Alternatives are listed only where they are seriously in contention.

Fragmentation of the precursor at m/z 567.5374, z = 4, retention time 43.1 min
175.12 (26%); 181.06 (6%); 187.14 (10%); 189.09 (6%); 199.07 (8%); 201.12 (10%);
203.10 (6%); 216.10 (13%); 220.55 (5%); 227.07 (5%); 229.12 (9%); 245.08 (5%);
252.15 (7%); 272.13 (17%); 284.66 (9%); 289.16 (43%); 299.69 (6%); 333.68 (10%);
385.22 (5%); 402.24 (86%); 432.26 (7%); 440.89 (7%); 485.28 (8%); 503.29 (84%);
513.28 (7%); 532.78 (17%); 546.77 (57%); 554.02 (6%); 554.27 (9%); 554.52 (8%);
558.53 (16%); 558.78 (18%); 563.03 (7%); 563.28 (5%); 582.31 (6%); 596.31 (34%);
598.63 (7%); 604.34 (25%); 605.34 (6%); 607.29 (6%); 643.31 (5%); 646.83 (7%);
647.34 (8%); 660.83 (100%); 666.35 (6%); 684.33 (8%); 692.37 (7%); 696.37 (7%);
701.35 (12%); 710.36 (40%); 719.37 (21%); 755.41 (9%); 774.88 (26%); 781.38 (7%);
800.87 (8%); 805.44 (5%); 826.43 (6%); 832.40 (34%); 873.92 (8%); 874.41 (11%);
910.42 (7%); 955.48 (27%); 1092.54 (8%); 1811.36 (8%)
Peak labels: 175.12 is y1 +R, 289.16 is y2 +N, 402.24 is y3 +L, 503.29 is y4 +T, 252.15 is y4²⁺, 604.34 is y5 +T, 719.37 is y6 +D, 513.28 is b4, 755.41 is b6 +LE, 955.48 is b8 +AE, 1092.54 is b9 +H, 546.77 is b9²⁺, 596.31 is b10²⁺ +V, 660.83 is b11²⁺ +E, 440.89 is b11³⁺, 710.36 is b12²⁺ +V, 774.88 is b13²⁺ +E, 832.40 is b14²⁺ +D, 272.13 is y2-NH3, 385.22 is y3-NH3, 485.28 is y4-H2O, 701.35 is y6-H2O, 873.92 is b15-H2O²⁺, 874.41 is b15-NH3²⁺, 563.03 is precursor-H2O⁴⁺, 563.28 is precursor-NH3⁴⁺, 201.12 is internal DL-CO, 203.10 is internal TT, 227.07 is internal ED-H2O, 229.12 is internal DL, 245.08 is internal ED
Top hit: LQRDLEAEHVEVEDTTLNR, probability 0.99
Molecular formula: C94H155N29O36
Calculated mass: 2266.1190 Da
Explained intensity: 74%
Backbone bonds with an ion: 13 of 18
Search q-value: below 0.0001
From protein: BolA-like protein 2 (BOLA2, Q9H3K6)
Measured neutral mass: 2266.120 Da

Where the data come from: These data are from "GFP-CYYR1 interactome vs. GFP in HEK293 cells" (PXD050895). Organism(s): Homo sapiens. Sample details: strain: HEK293; material: cell lysate; extract: GFP-Trap affinity pull-down. Proteolysis was carried out with trypsin. Note that the data were acquired on Q Exactive HF-X with HCD fragmentation.